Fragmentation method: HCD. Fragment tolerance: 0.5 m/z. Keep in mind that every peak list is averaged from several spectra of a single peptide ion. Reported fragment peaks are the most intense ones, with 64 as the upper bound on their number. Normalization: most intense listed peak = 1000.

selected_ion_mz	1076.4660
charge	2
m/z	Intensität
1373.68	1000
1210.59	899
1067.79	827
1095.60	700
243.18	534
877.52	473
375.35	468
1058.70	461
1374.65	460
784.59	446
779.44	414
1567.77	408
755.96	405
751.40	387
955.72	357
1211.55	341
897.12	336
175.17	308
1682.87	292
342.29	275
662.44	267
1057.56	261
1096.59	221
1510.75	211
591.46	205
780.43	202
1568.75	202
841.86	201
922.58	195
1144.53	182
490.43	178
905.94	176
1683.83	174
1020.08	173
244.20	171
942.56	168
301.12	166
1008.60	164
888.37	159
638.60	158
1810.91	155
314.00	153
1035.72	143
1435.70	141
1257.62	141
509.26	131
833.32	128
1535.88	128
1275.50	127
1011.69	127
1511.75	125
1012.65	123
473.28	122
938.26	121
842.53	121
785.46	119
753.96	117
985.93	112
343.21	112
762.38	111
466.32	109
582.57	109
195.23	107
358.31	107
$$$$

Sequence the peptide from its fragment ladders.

The precursor has m/z 1076.4660 and charge 2+, which gives a neutral mass of 2150.917 Da.

The y series is read from the C-terminus and starts from water plus a proton (19.018):
y1 175.17: +156.15 = R
y3 375.35: +200.18 = tentatively A + E, or C + P, or L/I + S, or T + V, order unknown
y4 490.43: +115.08 = D
y5 591.46: +101.03 = T
y6 662.44: +70.98 = A
y8 877.52: +215.08 = tentatively K/Q + S, or N + T, order unknown
y9 1008.60: +131.08 = M
y10 1095.60: +87.00 = S
y11 1210.59: +114.99 = D
y12 1373.68: +163.09 = Y
y13 1510.75: +137.07 = H
y14 1567.77: +57.02 = G
y15 1682.87: +115.10 = D
y16 1810.91: +128.04 = K/Q
What is left from the last y ion to MH+: 341.01 = a stretch of undetermined residues

b ions, from the N-terminus, starting at a proton (1.007):
b2 243.18: +242.17 = tentatively E + L/I, or K/Q + N, order unknown
b3 342.29: +99.11 = V
b? 779.44: +437.15 = a stretch of undetermined residues
b? 942.56: +163.12 = Y
b? 1057.56: +115.00 = D
b? 1144.53: +86.97 = S
b? 1275.50: +130.97 = M

Sequence with mass gaps: [242.17]V(K/Q)DGHYDSM[215.08]ATD[200.18]R.

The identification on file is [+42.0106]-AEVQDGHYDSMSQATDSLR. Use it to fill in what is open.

242.17 = [+42.0106]-AE (calculated 242.090)
215.08 = SQ (calculated 215.091)
200.18 = SL (calculated 200.116)
Peptide mass: 2150.917 Da (calculated).

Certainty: very high, 99%
What each peak is:
175.17 → y1
243.18 → b2
342.29 → b3
358.31 → y3-NH3
375.35 → y3
473.28 → y4-NH3
490.43 → y4
591.46 → y5
662.44 → y6
751.40 → a7
755.96 → y13++
762.38 → b7-NH3
779.44 → b7
780.43 → b7 13C
784.59 → y14++
841.86 → y15++
877.52 → y8
897.12 → y16-H2O++
905.94 → y16++
942.56 → b8
955.72 → y17++
1008.60 → y9
1020.08 → y18++
1057.56 → b9
1067.79 → precursor-H2O++
1095.60 → y10
1096.59 → y10 13C
1144.53 → b10
1210.59 → y11
1211.55 → y11 13C
1257.62 → b11-H2O
1275.50 → b11
1373.68 → y12
1374.65 → y12 13C
1510.75 → y13
1511.75 → y13 13C
1567.77 → y14
1568.75 → y14 13C
1682.87 → y15
1683.83 → y15 13C
1810.91 → y16